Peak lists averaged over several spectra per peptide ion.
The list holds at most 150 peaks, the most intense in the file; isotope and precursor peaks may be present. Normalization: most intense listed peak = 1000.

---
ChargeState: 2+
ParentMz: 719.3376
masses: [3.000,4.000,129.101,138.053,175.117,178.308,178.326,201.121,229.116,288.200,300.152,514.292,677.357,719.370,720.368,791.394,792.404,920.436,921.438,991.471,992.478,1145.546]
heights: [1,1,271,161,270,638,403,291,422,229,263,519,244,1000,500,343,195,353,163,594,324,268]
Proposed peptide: VEAM[Oxidation]AENYPEIR
Confidence: very high
PTMs: oxidation on M4
Explained intensity: 60%
Backbone bonds with an ion: 9 of 11
From protein: D-malate dehydrogenase [decarboxylating] (dmlA, P76251)
Order taken from the database: V1-E2, P9-E10
Peak assignments: y1 at 175.12, y2 at 288.20, y4 at 514.29, y5 at 677.36, y6 at 791.39, y7 at 920.44, y8 at 991.47, b2 at 229.12, b3 at 300.15, y10-CH4SO at 1145.55, a2 at 201.12, y6 13C at 792.40, y7 13C at 921.44, y8 13C at 992.48

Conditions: Source species: Escherichia coli. The fragments were produced by HCD.